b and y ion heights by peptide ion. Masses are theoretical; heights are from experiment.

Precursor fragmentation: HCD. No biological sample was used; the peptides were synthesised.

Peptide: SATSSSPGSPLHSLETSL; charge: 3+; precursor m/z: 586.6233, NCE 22
132.102 694 y1
159.076 999 b2
219.134 456 y2
260.124 435 b3
347.156 100 b4
434.188 87 b5
521.220 80 b6
619.325 109 y12++
706.357 109 y14++
719.844 180 b15++
749.873 84 y15++
770.368 174 b16++
800.397 204 y16++
813.884 355 b17++

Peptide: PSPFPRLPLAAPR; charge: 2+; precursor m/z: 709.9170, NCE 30
175.119 730 y1
185.092 387 b2
272.172 328 y2
343.209 380 y3
429.213 152 b4
495.814 388 y9++
617.875 832 y11++
624.383 157 y6
682.367 999 b6
737.467 177 y7
893.568 97 y8
1076.625 147 b10
1147.662 490 b11

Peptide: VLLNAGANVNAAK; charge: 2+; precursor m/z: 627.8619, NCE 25
147.113 40 y1
213.160 811 b2
218.150 55 y2
289.187 44 y3
326.244 194 b3
403.230 105 y4
408.222 8 y9++
440.287 98 b4
465.244 82 y10++
502.298 48 y5
511.324 166 b5
521.786 473 y11++
568.345 15 b6
578.328 94 y12++
616.341 161 y6
639.382 16 b7
687.378 158 y7
744.400 999 y8
753.425 5 b8
815.437 574 y9
852.494 26 b9
929.480 916 y10
966.537 4 b10
1037.574 15 b11
1042.564 593 y11
1108.611 7 b12
1155.648 24 y12